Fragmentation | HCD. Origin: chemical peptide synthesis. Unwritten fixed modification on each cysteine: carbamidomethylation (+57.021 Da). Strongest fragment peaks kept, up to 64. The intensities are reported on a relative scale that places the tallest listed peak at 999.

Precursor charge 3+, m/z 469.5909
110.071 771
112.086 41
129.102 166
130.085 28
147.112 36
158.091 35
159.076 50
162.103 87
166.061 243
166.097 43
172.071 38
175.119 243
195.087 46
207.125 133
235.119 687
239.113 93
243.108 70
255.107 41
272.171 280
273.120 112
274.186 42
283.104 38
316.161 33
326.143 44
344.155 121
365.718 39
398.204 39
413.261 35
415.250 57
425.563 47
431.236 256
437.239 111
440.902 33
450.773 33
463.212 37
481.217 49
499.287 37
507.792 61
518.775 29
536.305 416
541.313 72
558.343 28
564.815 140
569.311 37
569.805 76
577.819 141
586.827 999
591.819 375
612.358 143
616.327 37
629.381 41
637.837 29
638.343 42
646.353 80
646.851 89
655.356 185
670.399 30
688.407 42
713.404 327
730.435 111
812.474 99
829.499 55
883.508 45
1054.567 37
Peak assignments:
110.07	imm. H
112.09	imm. R-NH3
158.09	y1-NH3
159.08	internal TG
172.07	internal GN
175.12	y1
207.13	a2
235.12	b2
239.11	internal HT
243.11	internal GNA
255.11	internal TGN-H2O
273.12	internal TGN
274.19	y2
344.16	internal TGNA
365.72	y6(2+)
413.26	y3-NH3
415.25	y7(2+)
437.24	y12(3+)
450.77	y8(2+)
499.29	y9-NH3(2+)
507.79	y9(2+)
536.31	y10(2+)
541.31	y4-NH3
558.34	y4
577.82	y11-H2O(2+)
586.83	y11(2+)
612.36	y5-NH3
629.38	y5
646.35	y12-H2O(2+)
646.85	y12-NH3(2+)
655.36	y12(2+)
713.40	y6-NH3
730.44	y6
812.47	y7-NH3
829.50	y7
883.51	y8-NH3
1054.57	y10-NH3
Candidate peptides:
- PHTGNAVTAQRVR 99%
Modifications: none; Formula: C58H99N23O18; Precursor mass error: -2.1 ppm; Bonds covered: 11 of 12; Observed mass: 1405.751 Da